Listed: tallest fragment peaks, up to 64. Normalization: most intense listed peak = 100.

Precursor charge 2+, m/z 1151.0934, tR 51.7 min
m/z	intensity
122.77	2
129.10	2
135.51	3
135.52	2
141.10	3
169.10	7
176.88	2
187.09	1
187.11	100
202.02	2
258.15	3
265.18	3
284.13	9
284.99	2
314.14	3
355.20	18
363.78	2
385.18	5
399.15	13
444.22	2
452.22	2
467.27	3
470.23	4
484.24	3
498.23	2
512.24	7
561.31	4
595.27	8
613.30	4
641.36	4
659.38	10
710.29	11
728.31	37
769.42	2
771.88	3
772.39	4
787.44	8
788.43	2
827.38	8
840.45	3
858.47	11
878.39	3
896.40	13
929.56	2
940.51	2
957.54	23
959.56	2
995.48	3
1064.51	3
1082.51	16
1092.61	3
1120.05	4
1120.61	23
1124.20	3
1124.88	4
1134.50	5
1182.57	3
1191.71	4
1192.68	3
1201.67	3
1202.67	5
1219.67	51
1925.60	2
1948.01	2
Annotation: {"y2": 187.11, "b12": 1219.67, "b11": 1120.61, "b10": 957.54, "y4": 355.20, "y11": 1082.51, "int(PADD)": 399.15, "y9-H2O": 896.40, "b9": 858.47, "b7": 659.38, "int(PAD)": 284.13, "b8": 787.44, "b2-NH3": 169.10, "int(PADDL)": 512.24, "int(TDPA)": 385.18, "b12-H2O iso1": 1202.67, "y5": 470.23, "b7-H2O": 641.36, "y3": 258.15, "b12-H2O": 1201.67, "a11": 1092.61, "int(TDP)": 314.14, "b10-NH3": 940.51, "y5-H2O": 452.22, "b8-H2O": 769.42}
Best hit: KGSVTSVQAVYVPADDLTDPAPA
How sure: highly likely, 90%
Modifications: none; Elemental formula: C101H161N25O36; Intensity explained: 68%; Bond coverage: 10 of 22; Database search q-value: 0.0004; From protein: ATP synthase subunit beta, mitochondrial (ATP2, P00830); Observed mass: 2300.172 Da; Termini: one end was not made by the enzyme

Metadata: The origin of the sample is Saccharomyces cerevisiae. The sample: material: mitochondria; genotype: fmp40 deletion; method: Orbitrap Exploris 480, DDA positive mode. Enzymatic digestion was performed using trypsin. The peptide ions were fragmented by HCD.